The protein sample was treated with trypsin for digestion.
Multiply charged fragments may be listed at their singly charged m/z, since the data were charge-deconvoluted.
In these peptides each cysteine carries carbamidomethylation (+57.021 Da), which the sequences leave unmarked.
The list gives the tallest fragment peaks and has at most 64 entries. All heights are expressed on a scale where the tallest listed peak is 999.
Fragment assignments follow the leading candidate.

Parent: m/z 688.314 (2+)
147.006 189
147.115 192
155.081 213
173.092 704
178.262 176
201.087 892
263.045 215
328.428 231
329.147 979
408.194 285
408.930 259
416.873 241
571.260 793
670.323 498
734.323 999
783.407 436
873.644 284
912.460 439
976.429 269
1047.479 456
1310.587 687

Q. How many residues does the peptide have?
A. 11 residues.

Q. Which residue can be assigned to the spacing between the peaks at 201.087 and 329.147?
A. Measured gap 128.060 versus residue mass 128.059: a match to glutamine (Q).

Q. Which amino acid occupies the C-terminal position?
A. It is lysine (K).

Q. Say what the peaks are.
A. {"147.115": "y1", "408.194": "y3", "571.260": "y4", "734.323": "y5", "976.429": "y7", "1047.479": "y8", "201.087": "b2", "329.147": "b3", "670.323": "y5-CH4SO", "783.407": "y6-CH4SO", "173.092": "a2"}

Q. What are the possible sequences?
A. AEQAEIYYM(+15.99)NK
Reliability: near certain

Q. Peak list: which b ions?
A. b2 and b3.

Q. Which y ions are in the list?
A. y1, y3, y4, y5, y7 and y8.

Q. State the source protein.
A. Oxidation resistance protein 1 (LOC118262656, A0A9R0DUQ6, Spodoptera frugiperda), residues 435 to 445 (shared; other genes: 1).